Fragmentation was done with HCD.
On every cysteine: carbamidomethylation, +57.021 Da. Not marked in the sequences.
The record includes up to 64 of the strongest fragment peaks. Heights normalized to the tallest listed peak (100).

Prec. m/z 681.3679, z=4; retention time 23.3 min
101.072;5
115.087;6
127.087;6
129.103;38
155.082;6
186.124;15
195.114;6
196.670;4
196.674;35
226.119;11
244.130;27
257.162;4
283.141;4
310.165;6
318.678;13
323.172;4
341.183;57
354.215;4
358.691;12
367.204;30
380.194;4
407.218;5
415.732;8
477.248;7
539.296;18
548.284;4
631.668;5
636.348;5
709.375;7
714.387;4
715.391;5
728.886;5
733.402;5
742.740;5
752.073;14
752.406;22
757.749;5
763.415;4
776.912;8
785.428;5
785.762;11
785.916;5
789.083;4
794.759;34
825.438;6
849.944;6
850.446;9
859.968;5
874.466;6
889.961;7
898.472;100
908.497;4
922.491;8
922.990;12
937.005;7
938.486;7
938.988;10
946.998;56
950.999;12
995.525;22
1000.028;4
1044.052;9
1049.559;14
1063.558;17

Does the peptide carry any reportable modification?
No reportable modification.

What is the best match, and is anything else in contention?
#1 AGKPQGPPPPPQGGRPPRPAQGQQPPQ (prob. 99%)

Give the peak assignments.
y2 = 244.130 | y3 = 341.183 | y15(2+) = 785.916 | y16(2+) = 849.944 | y17(2+) = 898.472 | y18(2+) = 946.998 | y18(3+) = 631.668 | y19(2+) = 995.525 | y20(2+) = 1044.052 | b3 = 257.162 | b4 = 354.215 | b6 = 539.296 | b7 = 636.348 | b7(2+) = 318.678 | b8 = 733.402 | b8(2+) = 367.204 | b9(2+) = 415.732 | b23(3+) = 752.073 | b24(3+) = 794.759 | y2-H2O = 226.119 | y3-H2O = 323.172 | y17-NH3(2+) = 889.961 | y18-NH3(2+) = 938.486 | b7-NH3(2+) = 310.165 | b8-H2O = 715.391 | b8-NH3(2+) = 358.691 | b9-NH3(2+) = 407.218 | a2 = 101.072 | GP-CO internal = 127.087 | GP internal = 155.082 | GK internal = 186.124 | PP internal = 195.114 | PQG internal = 283.141 | PQGP internal = 380.194 | PQGPP internal = 477.248 | b23(3+) iso1 = 752.406 | y16(2+) iso1 = 850.446 | y18-NH3(2+) iso1 = 938.988

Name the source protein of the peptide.
Basic salivary proline-rich protein 4 (PRB4, P10163), residues 284 to 310.

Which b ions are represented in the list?
b3, b4, b6, b7, b8, b9, b23 and b24.